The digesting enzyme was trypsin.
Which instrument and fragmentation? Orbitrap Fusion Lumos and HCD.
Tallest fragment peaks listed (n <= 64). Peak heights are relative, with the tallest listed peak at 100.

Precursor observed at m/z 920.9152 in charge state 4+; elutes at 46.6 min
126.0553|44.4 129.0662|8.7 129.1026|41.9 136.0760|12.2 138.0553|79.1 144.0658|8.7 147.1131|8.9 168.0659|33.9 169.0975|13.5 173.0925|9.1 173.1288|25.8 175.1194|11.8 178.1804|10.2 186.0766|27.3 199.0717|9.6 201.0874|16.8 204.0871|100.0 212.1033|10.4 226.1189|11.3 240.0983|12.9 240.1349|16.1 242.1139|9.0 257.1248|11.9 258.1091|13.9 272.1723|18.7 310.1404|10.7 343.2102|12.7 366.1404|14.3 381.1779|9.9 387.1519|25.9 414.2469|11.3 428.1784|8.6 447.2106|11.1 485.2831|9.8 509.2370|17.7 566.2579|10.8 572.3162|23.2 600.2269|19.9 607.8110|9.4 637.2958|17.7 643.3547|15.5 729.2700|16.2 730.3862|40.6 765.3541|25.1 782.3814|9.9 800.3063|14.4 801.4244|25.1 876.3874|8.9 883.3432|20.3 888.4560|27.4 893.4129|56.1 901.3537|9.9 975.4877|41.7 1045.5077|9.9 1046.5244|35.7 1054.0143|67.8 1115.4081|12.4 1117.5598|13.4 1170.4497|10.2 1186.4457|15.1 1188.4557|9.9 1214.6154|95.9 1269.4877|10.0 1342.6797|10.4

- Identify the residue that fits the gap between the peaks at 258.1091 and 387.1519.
  The difference is 129.0428, which corresponds to glutamate (E), residue mass 129.0426.

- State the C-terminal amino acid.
  Arginine (R)

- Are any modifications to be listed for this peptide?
  No, none to report.

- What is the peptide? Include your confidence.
  EGAEPGGSEGDEATASEPPDAQGAQQPAASSASASAAAPR (confidence 99%)

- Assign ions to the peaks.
  129.0662	int(GA)
169.0975	int(PA)
173.0925	int(AT)
175.1194	y1
201.0874	int(AE)
212.1033	int(PGG)
226.1189	int(QP)
240.0983	b3-H2O
240.1349	int(PAA)
257.1248	int(QQ)
258.1091	b3
272.1723	y2
310.1404	int(PPD)
343.2102	y3
381.1779	int(PPDA)
387.1519	b4
414.2469	y4
428.1784	int(PGGSE)
485.2831	y5
509.2370	int(PPDAQ)
566.2579	int(PPDAQG)
572.3162	y6
607.8110	y14++
643.3547	y7
730.3862	y8
801.4244	y9
888.4560	y10
975.4877	y11
1045.5077	y23-NH3++
1046.5244	y12
1054.0143	y23++
1115.4081	b12
1117.5598	y13
1186.4457	b13
1214.6154	y14
1269.4877	b14-H2O
1342.6797	y15

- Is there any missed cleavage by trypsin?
  Missed cleavages: none.